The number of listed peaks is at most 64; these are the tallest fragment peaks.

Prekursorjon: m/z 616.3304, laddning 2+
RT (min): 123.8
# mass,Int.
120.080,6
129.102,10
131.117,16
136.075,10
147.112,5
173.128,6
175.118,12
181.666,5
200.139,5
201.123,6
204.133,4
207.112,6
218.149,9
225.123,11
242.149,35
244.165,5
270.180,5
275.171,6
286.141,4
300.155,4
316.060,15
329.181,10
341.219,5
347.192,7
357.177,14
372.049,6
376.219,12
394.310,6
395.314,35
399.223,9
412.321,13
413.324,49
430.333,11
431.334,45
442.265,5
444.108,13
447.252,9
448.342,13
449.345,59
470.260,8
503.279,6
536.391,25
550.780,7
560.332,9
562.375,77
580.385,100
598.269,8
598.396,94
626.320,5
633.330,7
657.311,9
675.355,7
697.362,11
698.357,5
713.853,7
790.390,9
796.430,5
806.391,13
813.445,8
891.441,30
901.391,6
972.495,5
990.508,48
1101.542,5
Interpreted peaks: 129.10 [y1-H2O] | 147.11 [y1] | 204.13 [y2] | 225.12 [b2-NH3] | 242.15 [b2] | 275.17 [y3] | 300.16 [internal DLA] | 329.18 [y7-H2O^2] | 341.22 [b3] | 376.22 [y4] | 442.27 [b4] | 447.25 [y5] | 550.78 [y11-H2O^2] | 560.33 [y6] | 790.39 [y8] | 891.44 [y9] | 972.50 [y10-H2O] | 990.51 [y10] | 1101.54 [y11-NH3]
Shortlist:
1. LQVTDDLATAGK, probability 0.99
Elemental formula: C52H90N14O20; Error: +0.5 ppm; Intensity explained: 22%; Backbone bonds with an ion: 9 of 11; From protein: RNA helicase (rhlE, O05855); Protein's organism: Mycobacterium tuberculosis; Precursor neutral mass: 1230.646 Da; Residues the ladder does not order: L1-Q2

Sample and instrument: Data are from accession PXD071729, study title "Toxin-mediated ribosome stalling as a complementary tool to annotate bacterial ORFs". The sample was prepared from Mycobacterium tuberculosis H37Rv. The digest was prepared with trypsin. The data come from Orbitrap Eclipse.